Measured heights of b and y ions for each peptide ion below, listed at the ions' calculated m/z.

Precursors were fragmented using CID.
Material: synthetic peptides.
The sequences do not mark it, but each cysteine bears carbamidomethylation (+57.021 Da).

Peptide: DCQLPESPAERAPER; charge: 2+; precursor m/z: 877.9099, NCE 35
276.065 → 8 b2
304.162 → 1 y2
401.214 → 12 y3
404.123 → 21 b3
414.720 → 1 y7²⁺
463.246 → 4 y8²⁺
472.251 → 26 y4
506.762 → 77 y9²⁺
517.208 → 20 b4
571.283 → 2 y10²⁺
614.260 → 3 b5
619.810 → 27 y11²⁺
628.353 → 31 y5
642.288 → 2 b11²⁺
676.352 → 17 y12²⁺
677.806 → 2 b12²⁺
726.333 → 2 b13²⁺
740.381 → 18 y13²⁺
743.303 → 4 b6
757.395 → 8 y6
790.854 → 1 b14²⁺
820.396 → 1000 y14²⁺
828.432 → 2 y7
830.335 → 4 b7
925.485 → 9 y8
927.388 → 1 b8
998.425 → 1 b9
1012.517 → 44 y9
1127.467 → 5 b10
1141.560 → 2 y10
1238.612 → 13 y11
1283.568 → 11 b11
1351.696 → 2 y12
1354.606 → 12 b12
1451.658 → 1 b13
1479.755 → 1 y13
1580.701 → 26 b14

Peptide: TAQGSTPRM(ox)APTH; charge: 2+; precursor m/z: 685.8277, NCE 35
257.124 → 52 y2
301.151 → 41 b3
354.177 → 347 y3
358.172 → 56 b4
364.679 → 12 y6²⁺
400.206 → 46 b8²⁺
413.205 → 14 y7²⁺
425.214 → 47 y4
445.204 → 25 b5
463.729 → 32 y8²⁺
507.245 → 64 y9²⁺
509.243 → 24 b10²⁺
535.756 → 288 y10²⁺
546.252 → 80 b6
557.769 → 31 b11²⁺
572.250 → 80 y5
599.785 → 831 y11²⁺
635.304 → 232 y12²⁺
728.351 → 31 y6
799.406 → 50 b8
825.404 → 1000 y7
926.451 → 246 y8
946.441 → 97 b9
1013.483 → 180 y9
1017.478 → 514 b10
1070.505 → 391 y10
1114.531 → 48 b11
1198.563 → 59 y11
1215.579 → 484 b12

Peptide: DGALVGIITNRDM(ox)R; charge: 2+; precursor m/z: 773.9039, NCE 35
244.093 → 11 b3
322.154 → 232 y2
357.177 → 19 b4
437.181 → 5 y3
456.245 → 11 b5
461.232 → 1 y7²⁺
513.267 → 8 b6
517.774 → 1 y8²⁺
546.285 → 8 y9²⁺
593.282 → 2 y4
613.330 → 1 b12²⁺
626.351 → 19 b7
652.361 → 3 y11²⁺
686.848 → 1 b13²⁺
687.880 → 9 y12²⁺
707.325 → 21 y5
716.390 → 717 y13²⁺
739.435 → 7 b8
808.373 → 6 y6
840.483 → 15 b9
921.457 → 8 y7
954.525 → 2 b10
1034.541 → 3 y8
1091.563 → 6 y9
1110.627 → 147 b11
1190.631 → 1 y10
1225.654 → 1000 b12
1372.689 → 14 b13
1374.752 → 1 y12

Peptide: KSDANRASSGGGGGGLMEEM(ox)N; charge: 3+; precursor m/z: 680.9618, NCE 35
216.134 → 6 b2
280.096 → 86 y2
331.161 → 9 b3
336.675 → 4 b6²⁺
372.193 → 15 b7²⁺
402.198 → 5 b4
409.139 → 48 y3
415.709 → 20 b8²⁺
459.225 → 21 b9²⁺
487.736 → 21 b10²⁺
516.241 → 32 b5
516.247 → 32 b11²⁺
538.181 → 54 y4
544.758 → 55 b12²⁺
573.268 → 55 b13²⁺
601.779 → 69 b14²⁺
630.290 → 45 b15²⁺
669.222 → 305 y5
672.342 → 89 b6
686.832 → 108 b16²⁺
743.379 → 31 b7
752.352 → 772 b17²⁺
763.322 → 5 y16²⁺
782.306 → 22 y6
816.873 → 723 b18²⁺
820.344 → 35 y17²⁺
830.411 → 9 b8
839.327 → 21 y7
881.395 → 825 b19²⁺
896.349 → 24 y8
917.444 → 7 b9
954.912 → 1000 b20²⁺
1010.392 → 19 y10
1031.486 → 5 b11
1067.413 → 9 y11
1088.508 → 4 b12
1124.435 → 8 y12
1145.529 → 1 b13
1202.551 → 2 b14
1211.467 → 6 y13
1259.572 → 2 b15
1298.499 → 4 y14
1369.536 → 3 y15
1372.656 → 2 b16